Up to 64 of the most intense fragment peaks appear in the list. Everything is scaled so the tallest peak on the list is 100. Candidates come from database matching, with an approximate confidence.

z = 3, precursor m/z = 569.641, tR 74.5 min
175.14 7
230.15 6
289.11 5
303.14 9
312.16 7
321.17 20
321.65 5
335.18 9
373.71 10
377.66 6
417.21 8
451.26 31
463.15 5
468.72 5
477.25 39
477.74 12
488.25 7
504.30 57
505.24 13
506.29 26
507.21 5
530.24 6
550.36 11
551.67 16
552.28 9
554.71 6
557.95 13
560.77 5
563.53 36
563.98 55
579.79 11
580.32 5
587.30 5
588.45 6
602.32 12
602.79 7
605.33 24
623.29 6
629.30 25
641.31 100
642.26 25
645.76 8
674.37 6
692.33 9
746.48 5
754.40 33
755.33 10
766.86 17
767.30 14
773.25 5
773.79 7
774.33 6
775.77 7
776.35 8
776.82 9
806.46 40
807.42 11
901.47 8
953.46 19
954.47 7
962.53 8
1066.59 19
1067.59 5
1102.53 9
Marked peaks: {"y1": 175.14, "y3": 417.21, "y4": 504.30, "y5": 641.31, "y5++": 321.17, "y6": 754.40, "y6++": 377.66, "y7": 901.47, "y7++": 451.26, "y9": 1102.53, "y9++": 551.67, "b2": 506.29, "b3": 605.33, "b3++": 303.14, "b4": 692.33, "b5": 806.46, "b6": 953.46, "b6++": 477.25, "b7": 1066.59, "b8++": 602.32, "b9++": 645.76, "b11++": 766.86, "y5-H2O": 623.29, "b2-H2O": 488.25, "b3-H2O": 587.30, "b4-H2O": 674.37, "precursor-H2O+++": 563.98, "y4 isotope": 505.24, "b2 isotope": 507.21, "y5 isotope": 642.26, "y6 isotope": 755.33, "b5 isotope": 807.42, "b6 isotope": 954.47, "b7 isotope": 1067.59}
Sequence: [TMTpro]-NSVSNFLHSLER (prob. 99%)
Elemental formula: C68[13C]7H120N20[15N]2O23
Monoisotopic mass: 1705.9072 Da
Backbone bonds with an ion: 9 of 11
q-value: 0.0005
Measured neutral mass: 1705.901 Da
Residues whose order the peaks leave open: N1-S2, L10-E11

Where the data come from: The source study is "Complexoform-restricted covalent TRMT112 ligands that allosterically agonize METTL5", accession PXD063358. Taxon: Homo sapiens. Conditions of this sample: strain: Ramos; material: cells; extract: streptavidin enrichment of probe-labelled proteins (protein-directed ABPP); method: TMT multiplex, MS3, Orbitrap; multiplexed conditions: DMSO or competitors FWG-1A, FWG-1B, FWG-2A, FWG-2B (50 µM, 3 h) followed by alkyne probes FWG-3A, FWG-3B, FWG-4A, FWG-4B (10 µM, 1 h); fraction: 08. The sample was digested using trypsin. Tandem mass spectra were obtained by CID. Fragment m/z values are accurate only to about 0.5.